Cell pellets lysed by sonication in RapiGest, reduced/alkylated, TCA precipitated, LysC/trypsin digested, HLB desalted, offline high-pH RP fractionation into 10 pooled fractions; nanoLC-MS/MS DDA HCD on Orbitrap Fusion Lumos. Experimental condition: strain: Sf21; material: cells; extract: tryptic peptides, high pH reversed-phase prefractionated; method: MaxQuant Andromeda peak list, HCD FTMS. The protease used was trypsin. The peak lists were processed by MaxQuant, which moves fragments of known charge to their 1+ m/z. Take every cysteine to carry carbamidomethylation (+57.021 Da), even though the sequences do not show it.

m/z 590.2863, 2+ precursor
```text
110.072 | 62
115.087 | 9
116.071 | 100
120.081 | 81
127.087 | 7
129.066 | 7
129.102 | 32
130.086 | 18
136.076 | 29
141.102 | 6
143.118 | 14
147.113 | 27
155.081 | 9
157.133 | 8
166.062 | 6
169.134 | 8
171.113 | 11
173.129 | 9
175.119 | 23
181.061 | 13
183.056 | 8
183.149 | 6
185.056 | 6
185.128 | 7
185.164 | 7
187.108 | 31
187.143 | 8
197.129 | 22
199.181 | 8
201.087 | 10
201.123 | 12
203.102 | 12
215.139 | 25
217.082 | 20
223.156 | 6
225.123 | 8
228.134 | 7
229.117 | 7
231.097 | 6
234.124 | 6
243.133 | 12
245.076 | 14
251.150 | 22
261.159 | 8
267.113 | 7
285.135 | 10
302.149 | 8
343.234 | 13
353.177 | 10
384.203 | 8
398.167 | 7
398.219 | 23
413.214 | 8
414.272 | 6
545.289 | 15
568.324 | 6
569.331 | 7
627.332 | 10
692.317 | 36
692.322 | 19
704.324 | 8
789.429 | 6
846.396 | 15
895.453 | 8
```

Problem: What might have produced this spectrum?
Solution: LHFFM[+15.9949]PGFAP [confident, 98%]

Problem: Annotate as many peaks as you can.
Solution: 116.071 = y1, 187.108 = y2, 251.150 = b2, 398.219 = b3, 545.289 = b4, 692.322 = b5, 846.396 = b7, 223.156 = a2, 302.149 = internal-PGF, 110.072 = imm. H, 120.081 = imm. F

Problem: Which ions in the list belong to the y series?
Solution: y1 and y2.